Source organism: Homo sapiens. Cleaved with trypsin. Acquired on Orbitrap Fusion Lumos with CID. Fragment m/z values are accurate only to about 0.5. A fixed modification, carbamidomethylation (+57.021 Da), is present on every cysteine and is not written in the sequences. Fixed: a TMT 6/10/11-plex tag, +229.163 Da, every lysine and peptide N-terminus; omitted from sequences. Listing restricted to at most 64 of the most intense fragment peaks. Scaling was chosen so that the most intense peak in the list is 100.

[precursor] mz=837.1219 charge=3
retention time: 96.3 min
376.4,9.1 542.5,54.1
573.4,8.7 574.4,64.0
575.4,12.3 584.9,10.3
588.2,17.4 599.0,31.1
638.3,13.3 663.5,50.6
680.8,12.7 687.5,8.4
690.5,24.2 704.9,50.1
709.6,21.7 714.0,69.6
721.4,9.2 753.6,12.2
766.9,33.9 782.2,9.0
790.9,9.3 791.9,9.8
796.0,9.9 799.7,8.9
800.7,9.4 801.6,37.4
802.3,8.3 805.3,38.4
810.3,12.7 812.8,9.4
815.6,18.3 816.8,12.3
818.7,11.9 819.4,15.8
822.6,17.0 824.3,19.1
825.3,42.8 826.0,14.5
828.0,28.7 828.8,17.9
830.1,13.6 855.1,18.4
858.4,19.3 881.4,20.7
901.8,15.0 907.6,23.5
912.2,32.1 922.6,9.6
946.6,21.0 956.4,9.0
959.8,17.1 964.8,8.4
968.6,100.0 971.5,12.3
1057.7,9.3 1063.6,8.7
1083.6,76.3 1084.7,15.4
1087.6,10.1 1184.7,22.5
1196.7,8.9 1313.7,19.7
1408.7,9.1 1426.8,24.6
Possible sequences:
  MTLDQQHIETPGQNIPTK [99%]
Elemental formula: C103[13C]8H183N27[15N]2O34S; Precursor error: +1.1 ppm; Share of listed intensity explained: 46%; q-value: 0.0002; Protein: Glutamine and serine-rich protein 1 (QSER1, Q2KHR3); Taxon: Homo sapiens
Interpreted peaks:
376.4,9.1[y1] 542.5,54.1[b7^2+ or y8^2+]
573.4,8.7[?] 574.4,64.0[y3]
575.4,12.3[?] 584.9,10.3[?]
588.2,17.4[?] 599.0,31.1[b8^2+]
638.3,13.3[?] 663.5,50.6[b9^2+]
680.8,12.7[?] 687.5,8.4[y4]
690.5,24.2[b4] 704.9,50.1[b10-H2O^2+ or y11-H2O^2+]
709.6,21.7[?] 714.0,69.6[y11^2+ or b10^2+]
721.4,9.2[?] 753.6,12.2[b11-H2O^2+]
766.9,33.9[?] 782.2,9.0[?]
790.9,9.3[b12^2+] 791.9,9.8[?]
796.0,9.9[?] 799.7,8.9[?]
800.7,9.4[?] 801.6,37.4[y5]
802.3,8.3[?] 805.3,38.4[?]
810.3,12.7[?] 812.8,9.4[?]
815.6,18.3[?] 816.8,12.3[?]
818.7,11.9[?] 819.4,15.8[?]
822.6,17.0[?] 824.3,19.1[?]
825.3,42.8[?] 826.0,14.5[?]
828.0,28.7[?] 828.8,17.9[?]
830.1,13.6[?] 855.1,18.4[b13^2+]
858.4,19.3[?] 881.4,20.7[?]
901.8,15.0[?] 907.6,23.5[?]
912.2,32.1[b14^2+] 922.6,9.6[?]
946.6,21.0[b6] 956.4,9.0[?]
959.8,17.1[?] 964.8,8.4[?]
968.6,100.0[?] 971.5,12.3[?]
1057.7,9.3[?] 1063.6,8.7[?]
1083.6,76.3[y8 or b7] 1084.7,15.4[?]
1087.6,10.1[?] 1184.7,22.5[y9]
1196.7,8.9[b8] 1313.7,19.7[y10]
1408.7,9.1[?] 1426.8,24.6[b10 or y11]